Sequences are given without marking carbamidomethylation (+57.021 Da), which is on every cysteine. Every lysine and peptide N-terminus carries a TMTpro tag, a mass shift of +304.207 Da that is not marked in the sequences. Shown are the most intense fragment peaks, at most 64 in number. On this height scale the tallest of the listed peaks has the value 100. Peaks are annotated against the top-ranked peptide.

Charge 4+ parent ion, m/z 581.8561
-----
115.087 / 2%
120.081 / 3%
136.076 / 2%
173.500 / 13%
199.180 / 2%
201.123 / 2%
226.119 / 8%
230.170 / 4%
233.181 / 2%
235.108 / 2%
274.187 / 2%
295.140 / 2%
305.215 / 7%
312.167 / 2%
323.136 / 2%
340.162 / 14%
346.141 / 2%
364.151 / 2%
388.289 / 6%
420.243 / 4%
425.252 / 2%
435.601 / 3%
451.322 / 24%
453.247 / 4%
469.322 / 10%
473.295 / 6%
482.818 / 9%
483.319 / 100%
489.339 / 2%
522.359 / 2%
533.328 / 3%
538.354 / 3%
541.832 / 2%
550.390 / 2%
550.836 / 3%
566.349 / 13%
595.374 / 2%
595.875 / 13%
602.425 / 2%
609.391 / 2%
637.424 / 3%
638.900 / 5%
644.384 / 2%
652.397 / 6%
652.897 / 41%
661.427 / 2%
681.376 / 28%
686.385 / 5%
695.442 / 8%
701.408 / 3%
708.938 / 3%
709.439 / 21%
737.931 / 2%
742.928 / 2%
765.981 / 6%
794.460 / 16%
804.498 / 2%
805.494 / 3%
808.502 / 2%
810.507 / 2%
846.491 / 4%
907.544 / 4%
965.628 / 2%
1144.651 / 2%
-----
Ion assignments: 483.319 [b3++], 652.897 [b6++], 681.376 [y3], 451.322 [y1], 709.439 [b7++], 794.460 [y4], 340.162 [int. PQN], 566.349 [y2], 595.875 [b5++], 226.119 [int. PQ], 305.215 [cleaved tag], 765.981 [b8++], 420.243 [b1], 453.247 [int. PQNL], 907.544 [y5], 533.328 [b2], 644.384 [b6-NH3++], 965.628 [b3]
Possible peptides:
1) DLKPQNLLIDDK, firm
Calculated monoisotopic mass: 2323.3933 Da | Error: +0.9 ppm | Cleavages seen: 10 of 11 | Neutral mass: 2323.395 Da

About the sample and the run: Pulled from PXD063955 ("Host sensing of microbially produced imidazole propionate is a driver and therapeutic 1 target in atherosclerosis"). The sample originates from Mus musculus. The study tests whether the microbial metabolite imidazole propionate (ImP) drives atherosclerosis through the imidazoline-1 receptor in myeloid cells. Mouse bone marrow-derived macrophages and embryonic fibroblasts were treated in vitro with or without ImP (10 µM), with or without the receptor antagonist AGN192403, for 3 h, then analysed by proteomics and phosphoproteomics. The digest was prepared with trypsin. Acquired on Orbitrap Fusion with HCD.